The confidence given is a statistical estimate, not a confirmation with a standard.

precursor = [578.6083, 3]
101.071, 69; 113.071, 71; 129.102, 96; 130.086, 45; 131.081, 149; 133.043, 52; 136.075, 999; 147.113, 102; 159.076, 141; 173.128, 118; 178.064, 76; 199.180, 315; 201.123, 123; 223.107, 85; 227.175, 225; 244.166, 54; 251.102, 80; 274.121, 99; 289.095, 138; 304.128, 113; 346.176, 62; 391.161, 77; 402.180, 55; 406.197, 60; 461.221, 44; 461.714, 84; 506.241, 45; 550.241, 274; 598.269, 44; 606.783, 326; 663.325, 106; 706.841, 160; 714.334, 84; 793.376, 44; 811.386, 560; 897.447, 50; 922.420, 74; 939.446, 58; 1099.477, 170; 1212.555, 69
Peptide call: GTYSIIC[Carbamidomethyl]QPHANGGMK, firm
Modifications: carbamidomethylation on C7; Molecular formula: C73H116N22O23S2; Monoisotopic mass: 1732.8025 Da; Explained intensity: 93%; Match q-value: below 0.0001; Neutral mass: 1732.803 Da
Ion assignments:
136.075 → immonium Y
811.386 → y8
606.783 → y11^2+
199.180 → int(II-CO)
550.241 → y10^2+
227.175 → int(II)
1099.477 → y10
706.841 → y13^2+
131.081 → a2
159.076 → b2
289.095 → int(C[Carbamidomethyl]Q)
201.123 → int(SI)
173.128 → int(SI-CO)
304.128 → b3-H2O
663.325 → y12^2+
147.113 → y1
274.121 → int(IC[Carbamidomethyl])
129.102 → y1-H2O
223.107 → int(YS-CO)
461.714 → y9-NH3^2+
714.334 → y7
251.102 → int(YS)
391.161 → b4-H2O
922.420 → y9-NH3
1212.555 → y11
101.071 → immonium Q
406.197 → y8^2+
939.446 → y9
402.180 → int(IC[Carbamidomethyl]Q)
133.043 → immonium C(cam)
506.241 → y5
130.086 → y1-NH3
598.269 → y11-NH3^2+

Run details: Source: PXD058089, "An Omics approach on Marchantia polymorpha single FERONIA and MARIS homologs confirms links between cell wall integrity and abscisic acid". Species sampled: Marchantia polymorpha. Recorded for this sample: run type: fraction series; material: thallus with rhizoids; pooled conditions: Tak-1, Tak-2, Mpfer-1, Mpmri-1; extract: strong cation exchange fractionation; fraction: SCX fraction 8. Protease: trypsin. Mass spectrometer Q Exactive Plus, fragmentation HCD.